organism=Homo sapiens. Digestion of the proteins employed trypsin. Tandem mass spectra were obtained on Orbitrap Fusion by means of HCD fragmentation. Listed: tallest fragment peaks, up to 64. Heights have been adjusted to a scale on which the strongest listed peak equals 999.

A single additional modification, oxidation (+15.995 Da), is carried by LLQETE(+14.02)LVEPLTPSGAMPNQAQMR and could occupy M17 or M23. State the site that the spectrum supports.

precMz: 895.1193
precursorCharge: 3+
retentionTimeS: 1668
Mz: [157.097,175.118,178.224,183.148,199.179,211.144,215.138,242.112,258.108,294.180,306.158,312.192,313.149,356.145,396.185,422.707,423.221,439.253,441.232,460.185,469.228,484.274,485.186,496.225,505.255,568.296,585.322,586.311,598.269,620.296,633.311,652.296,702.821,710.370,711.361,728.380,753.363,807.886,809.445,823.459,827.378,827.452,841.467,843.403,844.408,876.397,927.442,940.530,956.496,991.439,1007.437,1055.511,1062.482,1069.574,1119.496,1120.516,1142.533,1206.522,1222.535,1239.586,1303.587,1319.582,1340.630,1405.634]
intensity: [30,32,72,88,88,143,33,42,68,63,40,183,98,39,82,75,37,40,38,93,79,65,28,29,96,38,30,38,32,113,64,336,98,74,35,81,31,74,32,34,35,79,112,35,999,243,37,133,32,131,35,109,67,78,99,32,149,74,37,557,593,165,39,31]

The site is M17, that is, LLQETE(+14.02)LVEPLTPSGAM(+15.99)PNQAQMR. The site that agrees with y7^2 at 422.707, y4 at 505.255 and y7 at 844.408 is M17 and not M23.

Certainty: 0.90
Fragment assignments:
mz,ion
175.12,y1
306.16,y2
505.26,y4
633.31,y5
844.41,y7
422.71,y7^2
991.44,y8
496.23,y8^2
1062.48,y9
1119.50,y10
1206.52,y11
1303.59,y12
652.30,y12^2
702.82,y13^2
807.89,y15^2
484.27,b4
585.32,b5
728.38,b6
841.47,b7
940.53,b8
1069.57,b9
827.38,y7-17
927.44,y8-64
1142.53,y11-64
1239.59,y12-64
620.30,y12-64^2
1340.63,y13-64
568.30,b5-17
710.37,b6-18
711.36,b6-17
823.46,b7-18
199.18,a2
183.15,internal-PL-28
211.14,internal-PL
215.14,internal-LT
242.11,internal-PSG
258.11,internal-QE
294.18,internal-PLT-18
312.19,internal-PLT
313.15,internal-PSGA
439.25,internal-LVEP
441.23,internal-EPLT
460.19,internal-PSGAM(+15.99)